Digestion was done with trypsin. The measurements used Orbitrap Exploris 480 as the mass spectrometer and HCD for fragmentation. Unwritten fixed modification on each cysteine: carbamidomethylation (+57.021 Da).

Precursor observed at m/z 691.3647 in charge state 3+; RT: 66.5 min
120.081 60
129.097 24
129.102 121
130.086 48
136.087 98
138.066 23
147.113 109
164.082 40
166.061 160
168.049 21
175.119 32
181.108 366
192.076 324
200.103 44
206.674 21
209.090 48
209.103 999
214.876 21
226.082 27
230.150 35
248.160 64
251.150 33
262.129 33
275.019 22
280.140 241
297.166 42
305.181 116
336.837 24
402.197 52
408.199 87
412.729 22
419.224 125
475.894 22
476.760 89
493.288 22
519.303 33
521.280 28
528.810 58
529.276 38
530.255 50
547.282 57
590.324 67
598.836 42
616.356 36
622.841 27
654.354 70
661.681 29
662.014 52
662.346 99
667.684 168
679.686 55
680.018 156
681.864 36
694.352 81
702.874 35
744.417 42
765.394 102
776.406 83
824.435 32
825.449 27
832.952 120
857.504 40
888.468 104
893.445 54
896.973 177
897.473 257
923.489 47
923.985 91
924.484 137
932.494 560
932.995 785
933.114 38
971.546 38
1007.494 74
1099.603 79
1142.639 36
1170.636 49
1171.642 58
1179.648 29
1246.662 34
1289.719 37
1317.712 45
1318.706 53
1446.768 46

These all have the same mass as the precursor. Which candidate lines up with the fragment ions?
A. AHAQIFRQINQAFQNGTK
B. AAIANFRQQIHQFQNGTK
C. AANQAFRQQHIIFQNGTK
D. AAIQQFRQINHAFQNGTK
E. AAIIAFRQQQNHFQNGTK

Choose A, AHAQIFRQINQAFQNGTK. The number of matched b and y ions is 23 for A, 7 for B, 6 for C, 10 for D and 6 for E.

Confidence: 99%
Assignments: 147.11 y1, 248.16 y2, 305.18 y3, 419.22 y4, 547.28 y5, 694.35 y6, 765.39 y7, 893.45 y8, 1007.49 y9, 702.87 y12^2, 776.41 y13^2, 832.95 y14^2, 896.97 y15^2, 932.49 y16^2, 667.68 y17^3, 209.10 b2, 280.14 b3, 408.20 b4, 521.28 b5, 412.73 b7^2, 476.76 b8^2, 1179.65 b10, 590.32 b10^2, 654.35 b11^2, 129.10 y1-18, 130.09 y1-17, 230.15 y2-18, 402.20 y4-17, 529.28 y5-18, 530.26 y5-17, 824.44 y14-17^2, 888.47 y15-17^2, 923.49 y16-18^2, 923.99 y16-17^2, 262.13 b3-18, 181.11 a2, 493.29 a5, 200.10 internal-AQ, 120.08 imm(F), 897.47 y15^2 13C, 924.48 y16-17^2 13C, 933.00 y16^2 13C